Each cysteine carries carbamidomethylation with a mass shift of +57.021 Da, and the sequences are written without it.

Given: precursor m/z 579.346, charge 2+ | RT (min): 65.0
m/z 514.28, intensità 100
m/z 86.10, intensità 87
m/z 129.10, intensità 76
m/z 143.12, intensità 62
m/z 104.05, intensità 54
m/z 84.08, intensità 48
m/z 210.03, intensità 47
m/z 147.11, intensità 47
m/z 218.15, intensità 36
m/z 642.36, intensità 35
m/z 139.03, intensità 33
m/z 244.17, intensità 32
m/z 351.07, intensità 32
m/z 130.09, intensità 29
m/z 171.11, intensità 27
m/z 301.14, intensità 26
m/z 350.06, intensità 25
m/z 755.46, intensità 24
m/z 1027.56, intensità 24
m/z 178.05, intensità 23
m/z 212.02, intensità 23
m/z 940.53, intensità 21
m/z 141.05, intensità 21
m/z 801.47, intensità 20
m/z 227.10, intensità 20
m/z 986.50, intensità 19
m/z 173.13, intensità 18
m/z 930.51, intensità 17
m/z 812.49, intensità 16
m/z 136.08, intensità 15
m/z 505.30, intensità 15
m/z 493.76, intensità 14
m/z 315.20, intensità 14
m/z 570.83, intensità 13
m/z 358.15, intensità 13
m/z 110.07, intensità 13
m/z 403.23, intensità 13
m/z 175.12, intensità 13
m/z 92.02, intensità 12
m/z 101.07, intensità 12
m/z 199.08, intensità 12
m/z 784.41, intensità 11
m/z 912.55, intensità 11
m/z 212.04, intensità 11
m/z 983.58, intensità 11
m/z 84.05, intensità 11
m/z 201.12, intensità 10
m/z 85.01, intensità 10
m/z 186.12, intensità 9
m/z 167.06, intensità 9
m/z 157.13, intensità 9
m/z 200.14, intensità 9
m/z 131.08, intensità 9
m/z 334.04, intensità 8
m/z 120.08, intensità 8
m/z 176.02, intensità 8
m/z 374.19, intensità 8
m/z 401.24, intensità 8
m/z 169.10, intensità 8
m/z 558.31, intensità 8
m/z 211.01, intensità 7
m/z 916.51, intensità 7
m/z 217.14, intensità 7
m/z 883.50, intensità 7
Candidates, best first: {"MLRQIIGQAK": "70%", "MLRQILGQAK": "25%"}
These differ only by I and L, which have the same mass.
Fragment annotation (first sequence): imm(L/I) at 86.10, y1-H2O at 129.10, imm(M) at 104.05, imm(K-NH3) at 84.08, y1 at 147.11, y2 at 218.15, b5 at 642.36, y1-NH3 at 130.09, b6 at 755.46, b8 at 940.53, b7 at 812.49, y6^2+ at 315.20, precursor-NH3^2+ at 570.83, y4 at 403.23, imm(Q) at 101.07, a8 at 912.55, imm(Q-NH3) at 84.05, y2-NH3 at 201.12, y2-H2O at 200.14, b3 at 401.24, a2 at 217.14

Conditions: The study's record names Homo sapiens and Mus musculus. The proteins underwent trypsin digestion. Run on Q Exactive.